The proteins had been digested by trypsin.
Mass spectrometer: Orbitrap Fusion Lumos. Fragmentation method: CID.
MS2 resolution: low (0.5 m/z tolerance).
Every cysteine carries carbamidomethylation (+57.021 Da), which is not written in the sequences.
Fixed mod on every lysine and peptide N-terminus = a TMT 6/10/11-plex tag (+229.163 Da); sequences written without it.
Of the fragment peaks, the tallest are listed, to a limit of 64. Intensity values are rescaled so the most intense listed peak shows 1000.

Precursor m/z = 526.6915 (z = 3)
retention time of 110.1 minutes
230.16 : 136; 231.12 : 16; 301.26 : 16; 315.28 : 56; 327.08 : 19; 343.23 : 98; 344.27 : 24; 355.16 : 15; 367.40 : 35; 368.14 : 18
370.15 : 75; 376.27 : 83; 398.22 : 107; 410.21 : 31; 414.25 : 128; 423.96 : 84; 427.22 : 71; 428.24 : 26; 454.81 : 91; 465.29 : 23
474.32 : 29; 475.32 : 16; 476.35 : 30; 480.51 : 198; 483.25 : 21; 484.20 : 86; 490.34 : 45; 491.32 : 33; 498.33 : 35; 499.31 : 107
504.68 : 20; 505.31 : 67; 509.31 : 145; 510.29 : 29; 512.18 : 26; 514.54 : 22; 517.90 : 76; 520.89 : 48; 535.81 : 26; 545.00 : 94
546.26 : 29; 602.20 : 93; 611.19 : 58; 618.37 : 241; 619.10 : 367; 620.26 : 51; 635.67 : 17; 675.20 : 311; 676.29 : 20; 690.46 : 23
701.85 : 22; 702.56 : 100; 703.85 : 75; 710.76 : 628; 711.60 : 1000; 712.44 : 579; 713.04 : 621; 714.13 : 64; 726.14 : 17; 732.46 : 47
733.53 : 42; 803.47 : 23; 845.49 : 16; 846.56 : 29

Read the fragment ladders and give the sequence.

The precursor ion at m/z 526.6915 carries charge 3+, so its neutral mass is 1577.053 Da.

b series, read from the N-terminus, beginning at a proton (1.007):
b1 343.23: +342.22 = L/I with the terminal +229.16
b2 490.34: +147.11 = F
b4 732.46: +242.12 = maybe E + L/I, or N + Q; order not shown
b5 845.49: +113.03 = L/I
Gap from the last b ion to MH+ - H2O: 714.56 = perhaps K(+229.16) + K(+229.16)

Result: LF<gap 242.12>L<gap 714.56>, incomplete where a mass is shown. I and L are not distinguished.

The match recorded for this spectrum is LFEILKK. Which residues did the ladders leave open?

Gap 242.12 -> EI (242.127)
Gap 714.56 -> K[+229.1629]K[+229.1629] (714.516)
Total: 1577.052 Da calculated, 1577.053 Da from the precursor.

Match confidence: secure, 99%
Peak annotations:
315.28,a1
343.23,b1
376.27,y1
414.25,b5-H2O²⁺
480.51,y4²⁺
490.34,b2
545.00,y5²⁺
602.20,b6²⁺
618.37,y6²⁺
732.46,b4
845.49,b5
846.56,y3